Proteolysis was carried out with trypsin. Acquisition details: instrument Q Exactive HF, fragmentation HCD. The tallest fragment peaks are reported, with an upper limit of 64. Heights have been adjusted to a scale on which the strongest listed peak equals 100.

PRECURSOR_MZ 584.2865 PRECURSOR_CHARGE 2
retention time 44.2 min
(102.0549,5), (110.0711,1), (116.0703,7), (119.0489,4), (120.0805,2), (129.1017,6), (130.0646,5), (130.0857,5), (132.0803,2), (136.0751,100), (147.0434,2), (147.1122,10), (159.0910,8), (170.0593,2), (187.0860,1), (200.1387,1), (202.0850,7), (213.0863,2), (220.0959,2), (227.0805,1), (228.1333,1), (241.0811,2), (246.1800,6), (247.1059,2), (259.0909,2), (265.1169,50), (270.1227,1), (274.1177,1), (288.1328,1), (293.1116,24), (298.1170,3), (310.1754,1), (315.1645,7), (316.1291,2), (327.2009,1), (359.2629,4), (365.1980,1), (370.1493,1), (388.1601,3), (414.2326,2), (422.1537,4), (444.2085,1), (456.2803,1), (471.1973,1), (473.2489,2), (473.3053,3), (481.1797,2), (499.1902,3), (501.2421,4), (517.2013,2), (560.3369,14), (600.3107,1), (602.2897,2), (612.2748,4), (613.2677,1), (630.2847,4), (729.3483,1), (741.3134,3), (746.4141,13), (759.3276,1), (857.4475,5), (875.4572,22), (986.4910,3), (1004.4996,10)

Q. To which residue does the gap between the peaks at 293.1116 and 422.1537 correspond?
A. The match is glutamate (E): gap 129.0421, residue mass 129.0426.

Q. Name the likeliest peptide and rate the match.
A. YEEWSNLVK
Posterior probability: 99%

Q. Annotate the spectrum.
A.
102.0549 imm(E)
129.1017 y1-H2O
130.0857 y1-NH3
136.0751 imm(Y)
147.1122 y1
159.0910 imm(W)
200.1387 int(NL-CO)
228.1333 int(NL)
241.0811 int(EE-H2O)
246.1800 y2
259.0909 int(EE)
265.1169 a2
274.1177 int(WS)
288.1328 int(EW-CO)
293.1116 b2
298.1170 int(EW-H2O)
315.1645 int(SNL)
316.1291 int(EW)
327.2009 int(NLV)
359.2629 y3
365.1980 y6-NH3^2+
370.1493 int(WSN-H2O)
388.1601 int(WSN)
414.2326 int(SNLV)
422.1537 b3
456.2803 y4-NH3
473.3053 y4
501.2421 int(WSNL)
517.2013 int(EWSN)
560.3369 y5
746.4141 y6
857.4475 y7-H2O
875.4572 y7
986.4910 y8-H2O
1004.4996 y8

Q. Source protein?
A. Uncharacterized protein LOC116307503 (LOC116307503, A0A6P8J264, Actinia tenebrosa), residues 57 to 65; number of other genes with the same peptide: 1.

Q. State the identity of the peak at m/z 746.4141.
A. The peak at m/z 746.4141 is assigned to y6, which represents the last 6 residues (WSNLVK), charge 1+.